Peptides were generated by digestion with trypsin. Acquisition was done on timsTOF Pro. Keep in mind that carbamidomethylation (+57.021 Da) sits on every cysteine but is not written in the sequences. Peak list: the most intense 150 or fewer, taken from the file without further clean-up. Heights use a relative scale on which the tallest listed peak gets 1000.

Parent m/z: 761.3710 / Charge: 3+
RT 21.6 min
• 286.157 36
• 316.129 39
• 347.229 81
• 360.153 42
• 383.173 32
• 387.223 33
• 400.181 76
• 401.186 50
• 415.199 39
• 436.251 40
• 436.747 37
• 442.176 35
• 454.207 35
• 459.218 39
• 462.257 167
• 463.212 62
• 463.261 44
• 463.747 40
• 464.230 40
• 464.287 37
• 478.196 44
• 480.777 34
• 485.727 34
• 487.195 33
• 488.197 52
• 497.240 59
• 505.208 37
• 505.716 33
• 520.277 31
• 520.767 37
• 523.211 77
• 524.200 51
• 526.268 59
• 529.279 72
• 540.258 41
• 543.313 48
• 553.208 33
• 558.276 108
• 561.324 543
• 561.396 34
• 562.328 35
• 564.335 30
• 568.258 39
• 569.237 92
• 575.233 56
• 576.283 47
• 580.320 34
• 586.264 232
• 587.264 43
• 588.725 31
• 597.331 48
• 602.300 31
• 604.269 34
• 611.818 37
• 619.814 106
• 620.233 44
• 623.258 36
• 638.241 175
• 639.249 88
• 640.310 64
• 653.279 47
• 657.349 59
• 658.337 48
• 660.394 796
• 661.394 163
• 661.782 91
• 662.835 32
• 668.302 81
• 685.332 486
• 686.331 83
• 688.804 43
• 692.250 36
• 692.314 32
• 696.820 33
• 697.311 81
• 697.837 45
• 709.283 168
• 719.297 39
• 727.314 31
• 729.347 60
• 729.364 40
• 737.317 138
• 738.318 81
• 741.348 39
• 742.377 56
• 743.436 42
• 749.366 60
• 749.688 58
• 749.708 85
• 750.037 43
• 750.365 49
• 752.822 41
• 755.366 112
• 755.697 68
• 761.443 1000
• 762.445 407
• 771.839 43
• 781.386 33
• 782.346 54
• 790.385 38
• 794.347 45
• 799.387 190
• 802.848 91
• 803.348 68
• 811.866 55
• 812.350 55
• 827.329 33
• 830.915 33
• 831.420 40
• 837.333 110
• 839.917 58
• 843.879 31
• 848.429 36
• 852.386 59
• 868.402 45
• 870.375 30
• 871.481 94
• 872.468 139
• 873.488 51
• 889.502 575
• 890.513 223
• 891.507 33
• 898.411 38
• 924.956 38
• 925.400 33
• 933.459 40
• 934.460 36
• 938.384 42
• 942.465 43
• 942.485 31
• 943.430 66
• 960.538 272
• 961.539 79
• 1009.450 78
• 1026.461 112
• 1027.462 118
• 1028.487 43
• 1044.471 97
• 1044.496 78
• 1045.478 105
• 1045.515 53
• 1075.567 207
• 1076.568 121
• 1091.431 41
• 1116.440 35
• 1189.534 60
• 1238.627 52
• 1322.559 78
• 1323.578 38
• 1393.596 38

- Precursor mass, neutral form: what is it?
  Taking the proton mass 1.00728 off the m/z and then multiplying by 3 gives 2281.091 Da.

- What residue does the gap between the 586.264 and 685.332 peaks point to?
  The distance between the peaks is 99.068, which fits the residue mass of valine (V), 99.068.

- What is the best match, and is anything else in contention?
  VGNEWVNSGTYDAQTVVDTVK
Reliability: 99%

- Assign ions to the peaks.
  y6 660.394; y8 889.502; y5 561.324; b6 685.332; y9 960.538; b5 586.264; y10 1075.567; y4 462.257; y6 M+1 661.394; y8-NH3 872.468; y10 M+1 1076.568; b10-NH3 1027.462; precursor-H2O^3 755.366; b10-H2O 1026.461; y11^2 619.814; b10 M+1 1045.478; b10 1044.471; y8-H2O 871.481; b5-NH3 569.237; b6 M+1 686.331; y3 347.229; b6-NH3 668.302; y9 M+1 961.539; b12 1322.559; b4 400.181; y10-H2O^2 529.279; precursor-H2O^3 M+1 755.697; b9 943.430; b11-H2O 1189.534; y16-H2O^2 839.917; y14^2 742.377; b7-NH3 782.346; y11 1238.627; y5-H2O 543.313; b8-H2O 868.402; y4 M+1 463.261; YDAQ internal 478.196; b5 M+1 587.264; NSGT internal 360.153; y7-H2O 743.436; y8-H2O^2 436.251; y17-NH3^2 933.459; EW internal 316.129; EWV internal 415.199; b5-H2O 568.258; b13 1393.596; y15-H2O^2 790.385; y8-NH3^2 436.747; WV internal 286.157; y5 M+1 562.328; y9^2 480.777; GNEW internal 487.195

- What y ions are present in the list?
  y3, y4, y5, y6, y8, y9, y10, y11 and y14.

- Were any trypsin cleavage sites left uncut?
  No missed sites.